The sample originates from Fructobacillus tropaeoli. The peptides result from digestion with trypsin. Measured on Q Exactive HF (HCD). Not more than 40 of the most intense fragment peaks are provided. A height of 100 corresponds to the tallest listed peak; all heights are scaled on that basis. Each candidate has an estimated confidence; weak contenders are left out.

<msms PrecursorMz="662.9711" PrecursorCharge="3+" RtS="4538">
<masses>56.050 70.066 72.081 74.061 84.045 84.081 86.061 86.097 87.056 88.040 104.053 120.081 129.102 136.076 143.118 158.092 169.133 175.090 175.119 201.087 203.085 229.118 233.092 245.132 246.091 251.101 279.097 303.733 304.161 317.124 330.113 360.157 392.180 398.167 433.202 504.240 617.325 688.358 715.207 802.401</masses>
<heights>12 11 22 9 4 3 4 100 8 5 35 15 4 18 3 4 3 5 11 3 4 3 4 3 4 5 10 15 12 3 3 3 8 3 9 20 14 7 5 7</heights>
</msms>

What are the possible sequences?
YDLMAMDTLMNALAEER
Match probability: 99%

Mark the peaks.
175.12 -> y1, 304.16 -> y2, 433.20 -> y3, 504.24 -> y4, 617.33 -> y5, 688.36 -> y6, 802.40 -> y7, 279.10 -> b2, 392.18 -> b3, 158.09 -> y1-NH3, 251.10 -> a2, 175.09 -> internal MA-CO, 201.09 -> internal AE, 203.09 -> internal MA, 229.12 -> internal DL, 245.13 -> internal LM, 246.09 -> internal MN, 317.12 -> internal MNA, 360.16 -> internal DLM, 74.06 -> T immonium, 84.05 -> E-H2O immonium, 86.10 -> L/I immonium, 87.06 -> N immonium, 88.04 -> D immonium, 104.05 -> M immonium, 136.08 -> Y immonium

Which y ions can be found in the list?
y1, y2, y3, y4, y5, y6 and y7.

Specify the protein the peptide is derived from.
Multicopper oxidase with three cupredoxin domains (Includes cell division protein FtsP and spore coat protein CotA) (SufI) (R53137_KAKDMLNK_00005, A0ABN9YHI6), residues 477 to 493.

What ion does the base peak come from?
It is L/I immonium at m/z 86.097: the immonium ion of leucine or isoleucine.

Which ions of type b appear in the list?
b2 and b3.